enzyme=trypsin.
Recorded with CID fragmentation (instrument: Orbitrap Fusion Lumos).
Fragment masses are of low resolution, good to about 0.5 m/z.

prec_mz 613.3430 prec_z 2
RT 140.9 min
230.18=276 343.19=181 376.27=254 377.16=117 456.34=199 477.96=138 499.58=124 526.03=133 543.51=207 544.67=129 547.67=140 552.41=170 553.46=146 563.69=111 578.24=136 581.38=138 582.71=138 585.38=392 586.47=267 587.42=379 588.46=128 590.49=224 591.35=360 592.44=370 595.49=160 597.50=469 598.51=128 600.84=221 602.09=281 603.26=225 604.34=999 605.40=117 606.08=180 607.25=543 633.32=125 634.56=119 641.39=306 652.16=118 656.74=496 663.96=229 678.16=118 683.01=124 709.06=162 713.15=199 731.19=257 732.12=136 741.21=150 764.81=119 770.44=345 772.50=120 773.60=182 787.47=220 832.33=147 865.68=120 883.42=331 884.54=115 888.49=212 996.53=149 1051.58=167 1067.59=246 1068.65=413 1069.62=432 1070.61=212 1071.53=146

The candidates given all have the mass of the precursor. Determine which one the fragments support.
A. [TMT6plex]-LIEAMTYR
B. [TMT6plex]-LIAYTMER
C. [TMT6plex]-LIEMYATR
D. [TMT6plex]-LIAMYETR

The answer is [TMT6plex]-LIEAMTYR, option A.

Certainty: 99%
Peak labels: 641.39 y5, 770.44 y6, 883.42 y7, 343.19 b1, 456.34 b2, 585.38 b3, 787.47 b5, 888.49 b6, 1051.58 b7, 604.34 precursor-H2O 2+, 884.54 y7 isotope